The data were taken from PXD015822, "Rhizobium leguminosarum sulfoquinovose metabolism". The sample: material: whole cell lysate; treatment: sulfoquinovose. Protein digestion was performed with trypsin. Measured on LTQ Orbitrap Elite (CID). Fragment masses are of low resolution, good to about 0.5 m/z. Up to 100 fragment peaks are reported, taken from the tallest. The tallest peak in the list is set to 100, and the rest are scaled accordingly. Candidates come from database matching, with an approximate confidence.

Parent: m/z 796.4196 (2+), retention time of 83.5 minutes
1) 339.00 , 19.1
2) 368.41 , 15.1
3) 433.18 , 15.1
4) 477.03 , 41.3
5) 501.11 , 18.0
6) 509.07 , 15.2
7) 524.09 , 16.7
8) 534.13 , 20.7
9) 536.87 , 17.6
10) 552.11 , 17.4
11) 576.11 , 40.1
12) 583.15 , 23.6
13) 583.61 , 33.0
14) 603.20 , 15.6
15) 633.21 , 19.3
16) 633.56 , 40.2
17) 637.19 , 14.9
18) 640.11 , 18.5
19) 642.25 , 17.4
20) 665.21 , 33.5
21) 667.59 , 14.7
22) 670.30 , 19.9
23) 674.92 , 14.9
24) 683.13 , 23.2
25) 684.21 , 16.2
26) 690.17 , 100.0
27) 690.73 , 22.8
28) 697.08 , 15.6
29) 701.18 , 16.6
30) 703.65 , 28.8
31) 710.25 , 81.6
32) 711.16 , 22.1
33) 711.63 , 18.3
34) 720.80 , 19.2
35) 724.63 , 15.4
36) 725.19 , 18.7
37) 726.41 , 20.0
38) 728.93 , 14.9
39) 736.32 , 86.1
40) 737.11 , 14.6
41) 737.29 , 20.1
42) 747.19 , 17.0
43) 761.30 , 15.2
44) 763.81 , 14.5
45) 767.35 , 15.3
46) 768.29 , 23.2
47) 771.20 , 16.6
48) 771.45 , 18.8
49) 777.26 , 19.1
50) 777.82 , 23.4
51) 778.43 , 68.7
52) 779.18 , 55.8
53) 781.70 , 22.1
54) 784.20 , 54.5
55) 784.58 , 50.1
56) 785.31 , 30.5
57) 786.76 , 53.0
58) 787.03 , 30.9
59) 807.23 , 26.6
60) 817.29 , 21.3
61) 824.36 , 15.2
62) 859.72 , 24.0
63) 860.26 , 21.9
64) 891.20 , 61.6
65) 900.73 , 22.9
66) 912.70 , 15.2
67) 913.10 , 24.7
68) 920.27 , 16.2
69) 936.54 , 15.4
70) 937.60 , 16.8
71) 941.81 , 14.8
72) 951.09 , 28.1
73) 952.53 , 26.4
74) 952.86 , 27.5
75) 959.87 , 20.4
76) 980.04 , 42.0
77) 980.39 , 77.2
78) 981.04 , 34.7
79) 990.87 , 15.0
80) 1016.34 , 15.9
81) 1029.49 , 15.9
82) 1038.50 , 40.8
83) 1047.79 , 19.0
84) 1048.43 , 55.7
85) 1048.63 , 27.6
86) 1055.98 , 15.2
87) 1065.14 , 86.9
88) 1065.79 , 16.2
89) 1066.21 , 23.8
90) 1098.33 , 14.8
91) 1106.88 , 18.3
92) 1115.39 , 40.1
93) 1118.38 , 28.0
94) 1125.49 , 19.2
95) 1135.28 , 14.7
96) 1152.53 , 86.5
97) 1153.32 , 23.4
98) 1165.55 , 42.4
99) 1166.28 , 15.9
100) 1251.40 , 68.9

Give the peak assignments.
  477.03 y4+
  576.11 y5+ +V
  891.20 y8+ +DSL
  1038.50 y9+ +F
  1152.53 y10+ +N
  1251.40 y11+ +V
  701.18 b7+
  1016.34 b10+ +DSL
  1115.39 b11+ +V
  787.03 parent-H2O++

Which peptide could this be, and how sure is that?
GIAVVNFDSLVNTDK
Posterior probability: 0.99
Competing matches: none

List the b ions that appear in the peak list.
b7, b10 and b11.

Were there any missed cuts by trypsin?
No missed cleavages.

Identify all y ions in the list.
y4, y5, y8, y9, y10 and y11.

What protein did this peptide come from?
ABC transporter substrate-binding protein (A4A59_09720, A0A154IPL2, Rhizobium leguminosarum), residues 134 to 148 (not unique: other genes encoding it, 16).